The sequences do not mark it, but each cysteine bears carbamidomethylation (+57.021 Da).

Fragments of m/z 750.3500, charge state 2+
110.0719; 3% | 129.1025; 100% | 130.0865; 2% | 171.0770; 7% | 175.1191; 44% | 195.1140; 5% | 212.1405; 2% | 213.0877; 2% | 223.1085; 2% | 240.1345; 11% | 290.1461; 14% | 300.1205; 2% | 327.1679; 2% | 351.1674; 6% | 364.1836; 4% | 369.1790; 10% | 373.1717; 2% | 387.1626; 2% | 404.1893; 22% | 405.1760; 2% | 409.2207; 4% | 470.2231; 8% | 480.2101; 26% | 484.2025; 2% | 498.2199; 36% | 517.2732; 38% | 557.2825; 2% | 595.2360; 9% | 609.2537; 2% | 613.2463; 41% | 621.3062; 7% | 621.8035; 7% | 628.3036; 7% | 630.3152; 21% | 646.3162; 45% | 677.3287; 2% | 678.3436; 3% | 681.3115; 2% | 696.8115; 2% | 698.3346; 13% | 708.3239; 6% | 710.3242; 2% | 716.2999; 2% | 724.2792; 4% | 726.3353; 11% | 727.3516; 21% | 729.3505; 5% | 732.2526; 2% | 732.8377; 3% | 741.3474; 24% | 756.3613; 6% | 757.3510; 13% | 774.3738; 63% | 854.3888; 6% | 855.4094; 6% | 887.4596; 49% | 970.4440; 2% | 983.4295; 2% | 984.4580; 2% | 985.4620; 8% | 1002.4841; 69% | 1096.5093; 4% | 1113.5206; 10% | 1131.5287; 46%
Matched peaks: {"y1+": 175.1191, "y2+": 290.1461, "y3+": 404.1893, "y4+": 517.2732, "y5+": 646.3162, "y6+": 774.3738, "y7+": 887.4596, "y8+": 1002.4841, "y9+": 1131.5287, "y10++": 630.3152, "b3+": 369.1790, "b4+": 498.2199, "b5+": 613.2463, "b6+": 726.3353, "b7+": 854.3888, "b8+": 983.4295, "b9+": 1096.5093, "y3-NH3+": 387.1626, "y5-H2O+": 628.3036, "y6-H2O+": 756.3613, "y6-NH3+": 757.3510, "y8-NH3+": 985.4620, "y9-H2O+": 1113.5206, "y10-H2O++": 621.3062, "y10-NH3++": 621.8035, "b3-H2O+": 351.1674, "b4-H2O+": 480.2101, "b5-H2O+": 595.2360, "b6-H2O+": 708.3239, "a2+": 213.0877, "a4+": 470.2231, "a6+": 698.3346, "precursor-H2O++": 741.3474, "KED internal": 373.1717}
Top candidate: [-17.0265]-QEKEDLQELNDR [high]
Molecular formula: C61H98N18O26; Error: -3.0 ppm; Share of listed intensity explained: 76%; Source protein: Prelamin-A/C (LMNA, P02545); Precursor neutral mass: 1498.685 Da; Residues whose order the peaks leave open: Q1-E2

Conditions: Species sampled: Homo sapiens. Sample conditions: material: saphenous vein tissue; clinical group: varicose vein; extract: 4 M guanidine hydrochloride extract. Fragmentation method: HCD.